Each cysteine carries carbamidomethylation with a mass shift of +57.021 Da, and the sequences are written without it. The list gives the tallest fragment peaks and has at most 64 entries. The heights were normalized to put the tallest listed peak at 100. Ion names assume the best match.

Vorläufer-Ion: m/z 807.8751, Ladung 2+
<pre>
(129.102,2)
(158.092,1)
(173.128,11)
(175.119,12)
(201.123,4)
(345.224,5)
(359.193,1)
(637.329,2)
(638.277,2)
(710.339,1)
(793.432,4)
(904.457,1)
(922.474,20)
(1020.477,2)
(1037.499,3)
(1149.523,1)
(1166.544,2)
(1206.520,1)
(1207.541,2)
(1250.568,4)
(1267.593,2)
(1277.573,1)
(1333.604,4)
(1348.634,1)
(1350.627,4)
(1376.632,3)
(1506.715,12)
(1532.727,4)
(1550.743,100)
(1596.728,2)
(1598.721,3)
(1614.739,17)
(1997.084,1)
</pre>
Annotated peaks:
158.092,y1-NH3+
173.128,a2+
175.119,y1+
201.123,b2+
345.224,y3+
637.329,y5+
793.432,y6+
904.457,y7-H2O+
922.474,y7+
1020.477,y8-NH3+
1037.499,y8+
1149.523,y9-NH3+
1166.544,y9+
1206.520,b10-CH4SO+
1250.568,y10-NH3+
1267.593,y10+
1350.627,y11-CH4SO+
1376.632,b12-CH4SO+
1614.739,precursor+
Match: TVM(+15.99)TEDERYEAVR
Confidence in the match: confident, 99%
Theoretical neutral mass: 1613.7355 Da; Precursor mass error: +0.1 ppm; Explained intensity: 42%; Backbone bonds with an ion: 9 of 12; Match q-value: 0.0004; Residues whose order the peaks leave open: T1-V2, Y9-E10, A11-V12

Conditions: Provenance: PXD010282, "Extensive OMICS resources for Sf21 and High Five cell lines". The study's record names Spodoptera frugiperda and Trichoplusia ni. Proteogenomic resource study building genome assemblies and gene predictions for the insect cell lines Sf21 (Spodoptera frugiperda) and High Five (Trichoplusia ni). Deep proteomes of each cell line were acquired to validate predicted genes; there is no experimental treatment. Conditions of this sample: strain: Sf21; material: cells; extract: tryptic peptides, high pH reversed-phase prefractionated; method: MaxQuant Andromeda peak list, HCD FTMS. The digestion used trypsin. Processing: isotope clusters collapsed and converted to charge 1; other peaks left as measured.